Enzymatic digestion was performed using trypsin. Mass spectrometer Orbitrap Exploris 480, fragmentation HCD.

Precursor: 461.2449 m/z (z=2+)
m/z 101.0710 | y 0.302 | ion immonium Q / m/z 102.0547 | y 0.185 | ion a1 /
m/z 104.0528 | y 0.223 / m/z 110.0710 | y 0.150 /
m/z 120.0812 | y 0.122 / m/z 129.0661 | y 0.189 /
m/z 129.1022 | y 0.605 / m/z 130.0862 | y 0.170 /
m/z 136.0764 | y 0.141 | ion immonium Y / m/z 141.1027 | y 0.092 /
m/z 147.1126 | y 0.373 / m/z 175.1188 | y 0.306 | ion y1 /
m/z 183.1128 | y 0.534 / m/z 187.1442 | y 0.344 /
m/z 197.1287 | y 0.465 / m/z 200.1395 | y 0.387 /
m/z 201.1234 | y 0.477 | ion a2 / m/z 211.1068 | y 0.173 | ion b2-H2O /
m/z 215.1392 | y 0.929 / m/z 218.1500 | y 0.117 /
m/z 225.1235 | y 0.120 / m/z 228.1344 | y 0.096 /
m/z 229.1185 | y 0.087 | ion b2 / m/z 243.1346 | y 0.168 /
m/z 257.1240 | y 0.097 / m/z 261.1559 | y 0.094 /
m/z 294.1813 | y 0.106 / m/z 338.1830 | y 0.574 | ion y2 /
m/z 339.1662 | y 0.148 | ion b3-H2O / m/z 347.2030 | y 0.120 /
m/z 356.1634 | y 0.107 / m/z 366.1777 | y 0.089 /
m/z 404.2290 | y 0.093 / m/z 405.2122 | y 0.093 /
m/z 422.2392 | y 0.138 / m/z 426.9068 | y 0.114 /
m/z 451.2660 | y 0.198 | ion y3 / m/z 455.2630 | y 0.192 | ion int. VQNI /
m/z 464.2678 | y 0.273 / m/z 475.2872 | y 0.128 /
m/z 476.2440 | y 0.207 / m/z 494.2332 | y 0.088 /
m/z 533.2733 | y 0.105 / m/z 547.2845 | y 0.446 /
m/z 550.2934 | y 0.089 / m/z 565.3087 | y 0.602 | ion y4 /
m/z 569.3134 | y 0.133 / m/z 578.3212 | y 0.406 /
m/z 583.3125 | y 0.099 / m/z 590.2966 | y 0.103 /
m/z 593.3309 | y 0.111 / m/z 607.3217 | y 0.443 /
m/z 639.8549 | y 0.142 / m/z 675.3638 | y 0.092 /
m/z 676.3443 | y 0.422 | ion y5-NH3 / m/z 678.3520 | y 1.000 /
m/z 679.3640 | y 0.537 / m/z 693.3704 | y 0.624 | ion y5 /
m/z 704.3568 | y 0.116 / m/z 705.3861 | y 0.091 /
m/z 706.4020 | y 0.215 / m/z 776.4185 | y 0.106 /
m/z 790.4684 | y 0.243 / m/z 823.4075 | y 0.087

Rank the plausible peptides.
EVQNIYR, probability 99%

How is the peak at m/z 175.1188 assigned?
Identity of m/z 175.1188: y1 - the last residue (R), charge 1+.

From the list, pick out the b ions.
b2.

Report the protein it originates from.
Acyl-(Acyl-carrier-protein)--UDP-N-acetylglucosamine O-acyltransferase (Celly_2967, F0RCQ2, Cellulophaga lytica), residues 207 to 213.